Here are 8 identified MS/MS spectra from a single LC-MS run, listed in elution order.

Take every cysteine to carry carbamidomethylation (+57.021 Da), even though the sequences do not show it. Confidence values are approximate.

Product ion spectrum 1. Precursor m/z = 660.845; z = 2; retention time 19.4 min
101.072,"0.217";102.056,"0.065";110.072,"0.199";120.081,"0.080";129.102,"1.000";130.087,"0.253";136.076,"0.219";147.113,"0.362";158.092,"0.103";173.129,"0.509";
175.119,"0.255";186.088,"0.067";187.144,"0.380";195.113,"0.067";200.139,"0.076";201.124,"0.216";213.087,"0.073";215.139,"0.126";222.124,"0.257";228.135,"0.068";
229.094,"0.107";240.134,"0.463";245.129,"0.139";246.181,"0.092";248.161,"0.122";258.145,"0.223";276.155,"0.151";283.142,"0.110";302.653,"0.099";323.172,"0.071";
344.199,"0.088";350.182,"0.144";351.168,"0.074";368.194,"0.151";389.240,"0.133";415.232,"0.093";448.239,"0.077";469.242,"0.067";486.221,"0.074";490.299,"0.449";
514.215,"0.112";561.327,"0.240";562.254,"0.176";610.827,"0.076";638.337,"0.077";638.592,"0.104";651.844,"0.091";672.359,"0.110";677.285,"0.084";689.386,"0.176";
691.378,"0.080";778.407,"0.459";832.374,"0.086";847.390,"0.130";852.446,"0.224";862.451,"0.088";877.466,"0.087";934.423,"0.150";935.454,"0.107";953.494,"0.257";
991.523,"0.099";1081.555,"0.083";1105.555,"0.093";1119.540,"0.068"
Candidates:
  [Gln->pyro-Glu]-QKQTYQATLEK	near certain
Modified residues: cyclisation to pyroglutamate on the N-terminus | Monoisotopic mass: 1319.6721 Da | Order taken from the database: Q1-K2, A7-T8
Ions assigned:
101.072,"0.217" Imm-Q;102.056,"0.065" Imm-E;110.072,"0.199" ?;120.081,"0.080" ?;129.102,"1.000" y1-H2O;130.087,"0.253" y1-NH3;136.076,"0.219" Imm-Y;147.113,"0.362" y1;158.092,"0.103" ?;173.129,"0.509" ?;
175.119,"0.255" ?;186.088,"0.067" ?;187.144,"0.380" ?;195.113,"0.067" ?;200.139,"0.076" ?;201.124,"0.216" ?;213.087,"0.073" ?;215.139,"0.126" ?;222.124,"0.257" b2-H2O;228.135,"0.068" ?;
229.094,"0.107" ?;240.134,"0.463" b2;245.129,"0.139" ?;246.181,"0.092" ?;248.161,"0.122" ?;258.145,"0.223" y2-H2O;276.155,"0.151" y2;283.142,"0.110" ?;302.653,"0.099" ?;323.172,"0.071" ?;
344.199,"0.088" ?;350.182,"0.144" b3-H2O;351.168,"0.074" b3-NH3;368.194,"0.151" b3;389.240,"0.133" y3;415.232,"0.093" ?;448.239,"0.077" ?;469.242,"0.067" b4;486.221,"0.074" ?;490.299,"0.449" ?;
514.215,"0.112" ?;561.327,"0.240" y5;562.254,"0.176" ?;610.827,"0.076" ?;638.337,"0.077" ?;638.592,"0.104" ?;651.844,"0.091" p-H2O^2+;672.359,"0.110" y6-NH3;677.285,"0.084" ?;689.386,"0.176" y6;
691.378,"0.080" ?;778.407,"0.459" ?;832.374,"0.086" ?;847.390,"0.130" ?;852.446,"0.224" y7;862.451,"0.088" ?;877.466,"0.087" ?;934.423,"0.150" ?;935.454,"0.107" ?;953.494,"0.257" y8;
991.523,"0.099" ?;1081.555,"0.083" y9;1105.555,"0.093" ?;1119.540,"0.068" ?

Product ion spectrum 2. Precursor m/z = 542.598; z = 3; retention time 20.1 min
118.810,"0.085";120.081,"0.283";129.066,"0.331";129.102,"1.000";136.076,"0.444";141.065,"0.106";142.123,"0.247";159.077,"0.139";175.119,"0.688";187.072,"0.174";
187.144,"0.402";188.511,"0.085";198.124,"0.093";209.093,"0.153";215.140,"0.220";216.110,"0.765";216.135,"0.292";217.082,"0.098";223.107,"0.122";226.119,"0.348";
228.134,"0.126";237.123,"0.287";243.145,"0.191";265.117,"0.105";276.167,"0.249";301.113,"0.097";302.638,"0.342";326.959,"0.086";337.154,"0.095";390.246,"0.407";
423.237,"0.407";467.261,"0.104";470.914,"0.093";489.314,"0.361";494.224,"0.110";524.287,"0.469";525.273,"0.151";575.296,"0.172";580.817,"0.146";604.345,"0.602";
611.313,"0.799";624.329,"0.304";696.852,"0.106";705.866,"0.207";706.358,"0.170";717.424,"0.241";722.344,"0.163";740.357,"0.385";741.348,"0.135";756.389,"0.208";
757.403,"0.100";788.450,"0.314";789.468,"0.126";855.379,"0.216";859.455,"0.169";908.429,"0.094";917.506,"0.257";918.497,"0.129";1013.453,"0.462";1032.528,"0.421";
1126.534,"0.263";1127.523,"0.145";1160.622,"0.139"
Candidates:
  AGENKLGTDESTFTR	near certain
Modified residues: none | Monoisotopic mass: 1624.7693 Da | Order taken from the database: A1-G2, E3-K5, G7-T8
Ions assigned:
118.810,"0.085" ?;120.081,"0.283" Imm-F;129.066,"0.331" b2;129.102,"1.000" ?;136.076,"0.444" ?;141.065,"0.106" ?;142.123,"0.247" ?;159.077,"0.139" ?;175.119,"0.688" y1;187.072,"0.174" ?;
187.144,"0.402" ?;188.511,"0.085" ?;198.124,"0.093" ?;209.093,"0.153" ?;215.140,"0.220" ?;216.110,"0.765" ?;216.135,"0.292" ?;217.082,"0.098" ?;223.107,"0.122" ?;226.119,"0.348" ?;
228.134,"0.126" ?;237.123,"0.287" ?;243.145,"0.191" ?;265.117,"0.105" ?;276.167,"0.249" y2;301.113,"0.097" int(GEN);302.638,"0.342" ?;326.959,"0.086" ?;337.154,"0.095" ?;390.246,"0.407" ?;
423.237,"0.407" y3;467.261,"0.104" ?;470.914,"0.093" ?;489.314,"0.361" ?;494.224,"0.110" ?;524.287,"0.469" y4;525.273,"0.151" ?;575.296,"0.172" ?;580.817,"0.146" ?;604.345,"0.602" ?;
611.313,"0.799" y5;624.329,"0.304" ?;696.852,"0.106" ?;705.866,"0.207" ?;706.358,"0.170" ?;717.424,"0.241" ?;722.344,"0.163" y6-H2O;740.357,"0.385" y6;741.348,"0.135" ?;756.389,"0.208" ?;
757.403,"0.100" ?;788.450,"0.314" ?;789.468,"0.126" ?;855.379,"0.216" y7;859.455,"0.169" ?;908.429,"0.094" ?;917.506,"0.257" ?;918.497,"0.129" ?;1013.453,"0.462" y9;1032.528,"0.421" ?;
1126.534,"0.263" y10;1127.523,"0.145" ?;1160.622,"0.139" ?
Probably mixed in: ITYSKDEALDVSKR, 3+, precursor 542.29. Ions: b2 215.140, y3 390.246, y4 489.314, y5 604.345, y6 717.424, y8 917.506, y9 1032.528, y10 1160.622

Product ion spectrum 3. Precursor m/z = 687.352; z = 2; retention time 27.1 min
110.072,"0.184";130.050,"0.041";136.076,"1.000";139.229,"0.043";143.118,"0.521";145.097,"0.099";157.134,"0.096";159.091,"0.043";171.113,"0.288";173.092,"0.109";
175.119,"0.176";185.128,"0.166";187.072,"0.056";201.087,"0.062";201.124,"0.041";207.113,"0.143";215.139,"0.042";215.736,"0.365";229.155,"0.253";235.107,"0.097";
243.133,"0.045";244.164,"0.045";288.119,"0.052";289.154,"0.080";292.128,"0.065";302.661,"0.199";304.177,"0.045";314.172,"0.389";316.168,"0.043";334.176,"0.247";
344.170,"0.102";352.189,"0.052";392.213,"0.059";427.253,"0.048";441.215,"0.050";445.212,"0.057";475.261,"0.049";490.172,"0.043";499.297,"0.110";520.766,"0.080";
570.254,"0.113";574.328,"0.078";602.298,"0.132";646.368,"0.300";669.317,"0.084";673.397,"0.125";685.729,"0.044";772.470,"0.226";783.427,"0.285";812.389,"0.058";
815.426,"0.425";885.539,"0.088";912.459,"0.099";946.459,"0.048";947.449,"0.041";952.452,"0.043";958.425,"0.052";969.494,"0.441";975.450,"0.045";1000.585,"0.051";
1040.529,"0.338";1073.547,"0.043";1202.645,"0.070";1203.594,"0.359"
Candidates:
  AVYAGEHFRNPL	near certain
Modified residues: none | Monoisotopic mass: 1372.6888 Da | Order taken from the database: A1-V2, R9-N10, P11-L12
Ions assigned:
110.072,"0.184" Imm-H;130.050,"0.041" ?;136.076,"1.000" Imm-Y;139.229,"0.043" ?;143.118,"0.521" a2;145.097,"0.099" ?;157.134,"0.096" ?;159.091,"0.043" ?;171.113,"0.288" b2;173.092,"0.109" ?;
175.119,"0.176" ?;185.128,"0.166" ?;187.072,"0.056" int(GE);201.087,"0.062" ?;201.124,"0.041" ?;207.113,"0.143" int(YA-CO);215.139,"0.042" ?;215.736,"0.365" ?;229.155,"0.253" y2;235.107,"0.097" int(YA);
243.133,"0.045" ?;244.164,"0.045" ?;288.119,"0.052" ?;289.154,"0.080" ?;292.128,"0.065" int(YAG);302.661,"0.199" ?;304.177,"0.045" int(FR);314.172,"0.389" ?;316.168,"0.043" b3-H2O;334.176,"0.247" b3;
344.170,"0.102" ?;352.189,"0.052" ?;392.213,"0.059" y6^2+;427.253,"0.048" ?;441.215,"0.050" ?;445.212,"0.057" ?;475.261,"0.049" ?;490.172,"0.043" ?;499.297,"0.110" y4;520.766,"0.080" y9^2+;
570.254,"0.113" ?;574.328,"0.078" ?;602.298,"0.132" y10^2+;646.368,"0.300" y5;669.317,"0.084" ?;673.397,"0.125" ?;685.729,"0.044" ?;772.470,"0.226" ?;783.427,"0.285" y6;812.389,"0.058" ?;
815.426,"0.425" ?;885.539,"0.088" ?;912.459,"0.099" y7;946.459,"0.048" ?;947.449,"0.041" ?;952.452,"0.043" y8-NH3;958.425,"0.052" ?;969.494,"0.441" y8;975.450,"0.045" ?;1000.585,"0.051" ?;
1040.529,"0.338" y9;1073.547,"0.043" ?;1202.645,"0.070" ?;1203.594,"0.359" y10
Probably mixed in: TADSDIVVVTAGAR, 2+, precursor 687.87. Ions: b2 173.092, y1 175.119, b3 288.119, y5 475.261, y6 574.328, y7 673.397, y8 772.470, y10 1000.585, y12 1202.645

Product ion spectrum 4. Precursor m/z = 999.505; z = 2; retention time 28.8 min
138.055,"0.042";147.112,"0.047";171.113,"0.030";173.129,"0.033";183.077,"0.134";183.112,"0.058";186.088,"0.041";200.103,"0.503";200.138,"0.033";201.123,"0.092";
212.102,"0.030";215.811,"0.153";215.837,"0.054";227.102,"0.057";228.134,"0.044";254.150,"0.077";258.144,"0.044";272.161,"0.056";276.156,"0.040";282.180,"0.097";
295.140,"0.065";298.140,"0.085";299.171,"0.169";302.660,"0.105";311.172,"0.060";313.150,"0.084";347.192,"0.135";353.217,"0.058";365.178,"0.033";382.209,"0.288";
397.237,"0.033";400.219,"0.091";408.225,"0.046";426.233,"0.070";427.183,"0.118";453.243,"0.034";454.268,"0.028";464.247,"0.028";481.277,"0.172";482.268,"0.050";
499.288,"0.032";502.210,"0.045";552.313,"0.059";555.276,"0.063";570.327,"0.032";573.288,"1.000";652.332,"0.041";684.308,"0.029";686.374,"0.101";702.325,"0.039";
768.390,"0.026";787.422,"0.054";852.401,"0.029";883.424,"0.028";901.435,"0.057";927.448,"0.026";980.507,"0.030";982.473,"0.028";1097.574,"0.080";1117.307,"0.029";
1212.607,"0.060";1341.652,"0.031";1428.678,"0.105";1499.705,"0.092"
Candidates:
  AQVTVASEDVPNTLPEAEK	near certain
Modified residues: none | Monoisotopic mass: 1996.9953 Da | Order taken from the database: A1-Q2, V10-N12, P15-E16
Ions assigned:
138.055,"0.042" ?;147.112,"0.047" y1;171.113,"0.030" int(VA);173.129,"0.033" int(VT-CO);183.077,"0.134" b2-NH3;183.112,"0.058" int(VT-H2O);186.088,"0.041" ?;200.103,"0.503" b2;200.138,"0.033" int(QV-CO);201.123,"0.092" int(VT);
212.102,"0.030" int(PN);215.811,"0.153" ?;215.837,"0.054" ?;227.102,"0.057" int(PE);228.134,"0.044" int(QV);254.150,"0.077" int(TVA-H2O);258.144,"0.044" y2-H2O;272.161,"0.056" int(TVA);276.156,"0.040" y2;282.180,"0.097" ?;
295.140,"0.065" int(PNT-H2O);298.140,"0.085" int(PEA);299.171,"0.169" b3;302.660,"0.105" ?;311.172,"0.060" int(VPN);313.150,"0.084" int(PNT);347.192,"0.135" y3;353.217,"0.058" ?;365.178,"0.033" ?;382.209,"0.288" b4-H2O;
397.237,"0.033" ?;400.219,"0.091" b4;408.225,"0.046" ?;426.233,"0.070" int(PNTL);427.183,"0.118" int(PEAE);453.243,"0.034" ?;454.268,"0.028" ?;464.247,"0.028" ?;481.277,"0.172" b5-H2O;482.268,"0.050" b5-NH3;
499.288,"0.032" b5;502.210,"0.045" ?;552.313,"0.059" b6-H2O;555.276,"0.063" y5-H2O;570.327,"0.032" b6;573.288,"1.000" y5;652.332,"0.041" int(PNTLPE);684.308,"0.029" ?;686.374,"0.101" y6;702.325,"0.039" ?;
768.390,"0.026" b8-H2O;787.422,"0.054" y7;852.401,"0.029" ?;883.424,"0.028" b9-H2O;901.435,"0.057" b9;927.448,"0.026" ?;980.507,"0.030" y9-H2O;982.473,"0.028" b10-H2O;1097.574,"0.080" y10;1117.307,"0.029" ?;
1212.607,"0.060" y11;1341.652,"0.031" y12;1428.678,"0.105" y13;1499.705,"0.092" y14

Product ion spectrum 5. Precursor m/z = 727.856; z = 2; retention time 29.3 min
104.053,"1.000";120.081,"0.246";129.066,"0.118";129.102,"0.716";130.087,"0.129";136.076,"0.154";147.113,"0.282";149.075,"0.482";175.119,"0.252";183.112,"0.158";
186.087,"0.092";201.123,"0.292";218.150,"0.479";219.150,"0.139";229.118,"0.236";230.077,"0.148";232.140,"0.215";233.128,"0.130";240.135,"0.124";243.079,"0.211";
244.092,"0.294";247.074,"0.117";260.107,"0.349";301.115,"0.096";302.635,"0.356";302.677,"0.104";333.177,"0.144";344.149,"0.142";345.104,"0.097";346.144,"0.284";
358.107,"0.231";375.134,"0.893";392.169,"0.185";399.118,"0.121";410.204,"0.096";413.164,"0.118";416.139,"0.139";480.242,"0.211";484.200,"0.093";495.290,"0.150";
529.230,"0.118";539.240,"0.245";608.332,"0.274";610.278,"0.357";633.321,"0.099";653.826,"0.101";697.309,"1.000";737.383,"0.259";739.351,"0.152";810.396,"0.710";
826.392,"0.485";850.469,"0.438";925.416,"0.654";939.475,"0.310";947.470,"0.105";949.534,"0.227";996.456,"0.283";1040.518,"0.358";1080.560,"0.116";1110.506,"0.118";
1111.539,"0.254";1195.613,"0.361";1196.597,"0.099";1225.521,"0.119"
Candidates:
  MQDMVLEKFDAK	near certain
Modified residues: none | Monoisotopic mass: 1453.6945 Da | Order taken from the database: M1-Q2, E7-K8
Ions assigned:
104.053,"1.000" Imm-M;120.081,"0.246" Imm-F;129.066,"0.118" ?;129.102,"0.716" y1-H2O;130.087,"0.129" y1-NH3;136.076,"0.154" ?;147.113,"0.282" y1;149.075,"0.482" ?;175.119,"0.252" ?;183.112,"0.158" ?;
186.087,"0.092" ?;201.123,"0.292" y2-NH3;218.150,"0.479" y2;219.150,"0.139" ?;229.118,"0.236" ?;230.077,"0.148" ?;232.140,"0.215" ?;233.128,"0.130" ?;240.135,"0.124" ?;243.079,"0.211" b2-NH3;
244.092,"0.294" ?;247.074,"0.117" ?;260.107,"0.349" b2;301.115,"0.096" ?;302.635,"0.356" ?;302.677,"0.104" ?;333.177,"0.144" y3;344.149,"0.142" ?;345.104,"0.097" ?;346.144,"0.284" int(DMV);
358.107,"0.231" b3-NH3;375.134,"0.893" b3;392.169,"0.185" ?;399.118,"0.121" ?;410.204,"0.096" ?;413.164,"0.118" ?;416.139,"0.139" ?;480.242,"0.211" y4;484.200,"0.093" ?;495.290,"0.150" ?;
529.230,"0.118" ?;539.240,"0.245" ?;608.332,"0.274" ?;610.278,"0.357" b10-H2O^2+;633.321,"0.099" ?;653.826,"0.101" y11-NH3^2+;697.309,"1.000" ?;737.383,"0.259" y6;739.351,"0.152" ?;810.396,"0.710" ?;
826.392,"0.485" ?;850.469,"0.438" y7;925.416,"0.654" ?;939.475,"0.310" ?;947.470,"0.105" ?;949.534,"0.227" y8;996.456,"0.283" ?;1040.518,"0.358" ?;1080.560,"0.116" ?;1110.506,"0.118" ?;
1111.539,"0.254" ?;1195.613,"0.361" y10;1196.597,"0.099" ?;1225.521,"0.119" ?
Probably mixed in: LDDNADLSAFCGR, 2+, precursor 727.32. Ions: y1 175.119, b2 229.118, y2 232.140, y3 392.169, y4 539.240, y6 697.309, y7 810.396, y8 925.416, y9 996.456, y10 1110.506, y11 1225.521

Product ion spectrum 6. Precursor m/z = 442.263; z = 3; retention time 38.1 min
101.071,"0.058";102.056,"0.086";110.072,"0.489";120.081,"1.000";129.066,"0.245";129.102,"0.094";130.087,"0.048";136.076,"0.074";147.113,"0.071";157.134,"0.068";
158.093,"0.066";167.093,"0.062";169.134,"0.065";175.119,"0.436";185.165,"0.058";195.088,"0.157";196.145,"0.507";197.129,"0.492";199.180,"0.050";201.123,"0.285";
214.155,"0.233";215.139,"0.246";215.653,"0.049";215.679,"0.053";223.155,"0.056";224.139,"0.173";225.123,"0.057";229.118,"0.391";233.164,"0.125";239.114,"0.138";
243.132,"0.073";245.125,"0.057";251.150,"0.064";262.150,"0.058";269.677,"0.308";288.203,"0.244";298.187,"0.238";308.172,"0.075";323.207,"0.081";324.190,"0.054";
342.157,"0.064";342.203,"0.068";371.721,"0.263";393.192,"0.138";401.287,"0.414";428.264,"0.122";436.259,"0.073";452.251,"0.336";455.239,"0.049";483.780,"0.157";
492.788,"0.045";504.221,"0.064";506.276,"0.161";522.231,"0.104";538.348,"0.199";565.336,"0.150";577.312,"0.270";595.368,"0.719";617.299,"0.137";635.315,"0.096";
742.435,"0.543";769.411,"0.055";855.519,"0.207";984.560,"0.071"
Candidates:
  QIVELFGHILR	near certain
Modified residues: none | Monoisotopic mass: 1323.7663 Da | Order taken from the database: Q1-V3
Ions assigned:
101.071,"0.058" a1;102.056,"0.086" Imm-E;110.072,"0.489" Imm-H;120.081,"1.000" Imm-F;129.066,"0.245" ?;129.102,"0.094" ?;130.087,"0.048" ?;136.076,"0.074" ?;147.113,"0.071" ?;157.134,"0.068" ?;
158.093,"0.066" y1-NH3;167.093,"0.062" int(GH-CO);169.134,"0.065" ?;175.119,"0.436" y1;185.165,"0.058" ?;195.088,"0.157" int(GH);196.145,"0.507" ?;197.129,"0.492" ?;199.180,"0.050" ?;201.123,"0.285" int(VE-CO);
214.155,"0.233" a2;215.139,"0.246" int(EL-CO);215.653,"0.049" ?;215.679,"0.053" ?;223.155,"0.056" int(HI-CO);224.139,"0.173" b2-H2O;225.123,"0.057" b2-NH3;229.118,"0.391" int(VE);233.164,"0.125" ?;239.114,"0.138" ?;
243.132,"0.073" int(EL);245.125,"0.057" ?;251.150,"0.064" int(HI);262.150,"0.058" ?;269.677,"0.308" y4^2+;288.203,"0.244" y2;298.187,"0.238" y5^2+;308.172,"0.075" int(GHI);323.207,"0.081" b3-H2O;324.190,"0.054" b3-NH3;
342.157,"0.064" int(FGH);342.203,"0.068" int(IVE);371.721,"0.263" y6^2+;393.192,"0.138" ?;401.287,"0.414" y3;428.264,"0.122" y7^2+;436.259,"0.073" p-H2O^3+;452.251,"0.336" b4-H2O;455.239,"0.049" int(LFGH);483.780,"0.157" y8-H2O^2+;
492.788,"0.045" y8^2+;504.221,"0.064" ?;506.276,"0.161" ?;522.231,"0.104" ?;538.348,"0.199" y4;565.336,"0.150" b5-H2O;577.312,"0.270" ?;595.368,"0.719" y5;617.299,"0.137" ?;635.315,"0.096" ?;
742.435,"0.543" y6;769.411,"0.055" ?;855.519,"0.207" y7;984.560,"0.071" y8

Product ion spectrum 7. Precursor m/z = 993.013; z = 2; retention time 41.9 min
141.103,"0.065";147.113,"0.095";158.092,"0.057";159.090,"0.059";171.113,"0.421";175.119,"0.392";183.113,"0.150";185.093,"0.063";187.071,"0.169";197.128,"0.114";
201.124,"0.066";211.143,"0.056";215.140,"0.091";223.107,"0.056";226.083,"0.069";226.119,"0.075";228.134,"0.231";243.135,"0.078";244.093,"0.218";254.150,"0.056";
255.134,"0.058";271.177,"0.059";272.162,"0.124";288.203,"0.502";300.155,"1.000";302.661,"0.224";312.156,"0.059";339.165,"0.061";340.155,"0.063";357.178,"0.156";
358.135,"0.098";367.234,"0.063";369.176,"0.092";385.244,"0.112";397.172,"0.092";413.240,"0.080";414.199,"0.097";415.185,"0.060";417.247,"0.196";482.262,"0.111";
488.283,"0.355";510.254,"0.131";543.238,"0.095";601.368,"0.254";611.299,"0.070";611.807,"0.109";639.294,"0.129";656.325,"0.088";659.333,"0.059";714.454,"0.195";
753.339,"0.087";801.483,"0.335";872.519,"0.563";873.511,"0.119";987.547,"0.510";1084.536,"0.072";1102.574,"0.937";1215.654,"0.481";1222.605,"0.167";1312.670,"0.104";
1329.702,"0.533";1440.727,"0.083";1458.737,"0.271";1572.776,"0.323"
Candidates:
  LGEINENLDDASLLAEIR	near certain
Modified residues: none | Monoisotopic mass: 1984.0113 Da | Order taken from the database: L1-G2
Ions assigned:
141.103,"0.065" ?;147.113,"0.095" ?;158.092,"0.057" y1-NH3;159.090,"0.059" ?;171.113,"0.421" b2;175.119,"0.392" y1;183.113,"0.150" int(SL-H2O);185.093,"0.063" ?;187.071,"0.169" int(GE);197.128,"0.114" ?;
201.124,"0.066" int(SL);211.143,"0.056" ?;215.140,"0.091" int(EI-CO);223.107,"0.056" ?;226.083,"0.069" int(NE-H2O);226.119,"0.075" ?;228.134,"0.231" int(IN);243.135,"0.078" int(EI);244.093,"0.218" int(NE);254.150,"0.056" ?;
255.134,"0.058" ?;271.177,"0.059" y2-NH3;272.162,"0.124" a3;288.203,"0.502" y2;300.155,"1.000" b3;302.661,"0.224" ?;312.156,"0.059" ?;339.165,"0.061" int(EIN-H2O);340.155,"0.063" ?;357.178,"0.156" int(EIN);
358.135,"0.098" int(NEN);367.234,"0.063" ?;369.176,"0.092" ?;385.244,"0.112" a4;397.172,"0.092" ?;413.240,"0.080" b4;414.199,"0.097" int(GEIN);415.185,"0.060" int(LDDA);417.247,"0.196" y3;482.262,"0.111" ?;
488.283,"0.355" y4;510.254,"0.131" b5-NH3;543.238,"0.095" ?;601.368,"0.254" y5;611.299,"0.070" ?;611.807,"0.109" ?;639.294,"0.129" b6-NH3;656.325,"0.088" b6;659.333,"0.059" ?;714.454,"0.195" y6;
753.339,"0.087" b7-NH3;801.483,"0.335" y7;872.519,"0.563" y8;873.511,"0.119" ?;987.547,"0.510" y9;1084.536,"0.072" ?;1102.574,"0.937" y10;1215.654,"0.481" y11;1222.605,"0.167" ?;1312.670,"0.104" y12-NH3;
1329.702,"0.533" y12;1440.727,"0.083" y13-H2O;1458.737,"0.271" y13;1572.776,"0.323" y14

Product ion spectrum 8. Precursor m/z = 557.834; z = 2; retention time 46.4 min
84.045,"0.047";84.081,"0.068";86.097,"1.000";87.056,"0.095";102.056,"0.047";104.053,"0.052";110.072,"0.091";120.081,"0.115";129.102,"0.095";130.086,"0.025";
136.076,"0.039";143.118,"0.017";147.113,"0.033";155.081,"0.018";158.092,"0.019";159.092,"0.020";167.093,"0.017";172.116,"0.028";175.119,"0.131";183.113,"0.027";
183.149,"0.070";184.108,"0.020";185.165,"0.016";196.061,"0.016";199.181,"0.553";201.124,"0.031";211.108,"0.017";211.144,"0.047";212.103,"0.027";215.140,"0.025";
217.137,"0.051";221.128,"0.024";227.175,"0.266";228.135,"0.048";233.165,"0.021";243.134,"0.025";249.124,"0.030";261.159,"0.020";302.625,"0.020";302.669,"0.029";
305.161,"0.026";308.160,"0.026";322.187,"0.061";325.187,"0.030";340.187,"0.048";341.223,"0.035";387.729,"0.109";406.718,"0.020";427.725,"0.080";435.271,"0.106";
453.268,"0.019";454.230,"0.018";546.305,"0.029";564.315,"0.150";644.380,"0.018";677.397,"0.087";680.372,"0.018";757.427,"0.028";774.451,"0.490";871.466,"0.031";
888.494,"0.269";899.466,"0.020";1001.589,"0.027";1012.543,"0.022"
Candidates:
  LLNPLELFR	near certain
Modified residues: none | Monoisotopic mass: 1113.6546 Da | Order taken from the database: none
Ions assigned:
84.045,"0.047" Imm-E-H2O;84.081,"0.068" ?;86.097,"1.000" Imm-L/I;87.056,"0.095" Imm-N;102.056,"0.047" Imm-E;104.053,"0.052" ?;110.072,"0.091" ?;120.081,"0.115" Imm-F;129.102,"0.095" ?;130.086,"0.025" ?;
136.076,"0.039" ?;143.118,"0.017" ?;147.113,"0.033" ?;155.081,"0.018" ?;158.092,"0.019" y1-NH3;159.092,"0.020" ?;167.093,"0.017" ?;172.116,"0.028" ?;175.119,"0.131" y1;183.113,"0.027" ?;
183.149,"0.070" int(PL-CO);184.108,"0.020" int(NP-CO);185.165,"0.016" ?;196.061,"0.016" ?;199.181,"0.553" a2;201.124,"0.031" ?;211.108,"0.017" ?;211.144,"0.047" int(PL);212.103,"0.027" int(NP);215.140,"0.025" int(LE-CO);
217.137,"0.051" ?;221.128,"0.024" ?;227.175,"0.266" b2;228.135,"0.048" int(LN);233.165,"0.021" int(LF-CO);243.134,"0.025" int(LE);249.124,"0.030" ?;261.159,"0.020" int(LF);302.625,"0.020" ?;302.669,"0.029" ?;
305.161,"0.026" y2-NH3;308.160,"0.026" ?;322.187,"0.061" y2;325.187,"0.030" int(LNP);340.187,"0.048" int(PLE);341.223,"0.035" b3;387.729,"0.109" y6^2+;406.718,"0.020" ?;427.725,"0.080" ?;435.271,"0.106" y3;
453.268,"0.019" int(PLEL);454.230,"0.018" int(NPLE);546.305,"0.029" y4-H2O;564.315,"0.150" y4;644.380,"0.018" ?;677.397,"0.087" y5;680.372,"0.018" ?;757.427,"0.028" y6-NH3;774.451,"0.490" y6;871.466,"0.031" y7-NH3;
888.494,"0.269" y7;899.466,"0.020" ?;1001.589,"0.027" ?;1012.543,"0.022" ?

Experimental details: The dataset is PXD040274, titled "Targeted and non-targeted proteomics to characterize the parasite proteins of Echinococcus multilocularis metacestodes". In terms of species, the sample is from Echinococcus multilocularis. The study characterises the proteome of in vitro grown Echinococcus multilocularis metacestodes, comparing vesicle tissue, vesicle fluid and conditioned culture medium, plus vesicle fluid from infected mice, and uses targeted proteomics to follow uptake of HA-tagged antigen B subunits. Sample conditions: material: metacestode vesicle tissue; method: nanoLC C18, Q Exactive, data-dependent label-free. Enzymatic digestion was performed using trypsin. Fragmentation was done with HCD.